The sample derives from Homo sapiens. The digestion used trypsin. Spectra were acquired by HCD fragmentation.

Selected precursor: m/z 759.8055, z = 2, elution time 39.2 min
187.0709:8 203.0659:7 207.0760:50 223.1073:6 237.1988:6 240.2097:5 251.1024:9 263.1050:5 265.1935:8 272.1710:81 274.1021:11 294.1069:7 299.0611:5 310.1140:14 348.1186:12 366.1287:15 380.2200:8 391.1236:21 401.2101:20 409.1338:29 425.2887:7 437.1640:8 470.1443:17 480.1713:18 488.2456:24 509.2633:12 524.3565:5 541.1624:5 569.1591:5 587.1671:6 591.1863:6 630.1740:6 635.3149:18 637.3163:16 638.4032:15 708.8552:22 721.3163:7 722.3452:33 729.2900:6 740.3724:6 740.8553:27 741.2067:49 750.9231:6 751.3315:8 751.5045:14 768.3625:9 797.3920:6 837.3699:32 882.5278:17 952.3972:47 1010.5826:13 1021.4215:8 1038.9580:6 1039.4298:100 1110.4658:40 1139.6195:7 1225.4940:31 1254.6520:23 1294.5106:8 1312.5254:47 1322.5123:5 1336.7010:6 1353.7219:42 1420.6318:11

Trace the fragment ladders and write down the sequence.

The precursor has m/z 759.8055 and charge 2+, which gives a neutral mass of 1517.596 Da.

The y ions, taken from the C-terminus, build up from water plus a proton (19.018):
y2 272.1710: +253.1532 = perhaps P + R (order unknown)
y3 401.2101: +129.0391 = E
y4 488.2456: +87.0355 = S
y5 635.3149: +147.0693 = F
y6 722.3452: +87.0303 = S
y7 837.3699: +115.0247 = D
y8 952.3972: +115.0273 = D
y9 1039.4298: +87.0326 = S
y10 1110.4658: +71.0360 = A
y11 1225.4940: +115.0282 = D
y12 1312.5254: +87.0314 = S
The whole peptide (MH+) lies 206.08 above the last y ion, matching Y with the terminal +43.01

b ladder from the N-terminus, baseline proton = 1.007:
b1 207.0760: +206.0687 = Y with the terminal +43.01
b2 294.1069: +87.0309 = S
b3 409.1338: +115.0269 = D
b4 480.1713: +71.0375 = A

These singly charged ions give only part of the sequence: (+43.01)-YSDASDDSFSE{253.1532}.

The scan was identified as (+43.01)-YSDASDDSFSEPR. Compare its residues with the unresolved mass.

253.1532 = PR (calculated 253.154)
Calculated mass 1517.591 Da; observed 1517.596 Da.

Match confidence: confident
Ions assigned: y2 = 272.17, y3 = 401.21, y4 = 488.25, y5 = 635.31, y6 = 722.35, y7 = 837.37, y8 = 952.40, y9 = 1039.43, y10 = 1110.47, y11 = 1225.49, y12 = 1312.53, b1 = 207.08, b2 = 294.11, b3 = 409.13, b4 = 480.17, y9-H2O = 1021.42, y12-H2O = 1294.51, b3-H2O = 391.12, DA internal = 187.07, SD internal = 203.07, SDA internal = 274.10, DSFS internal = 437.16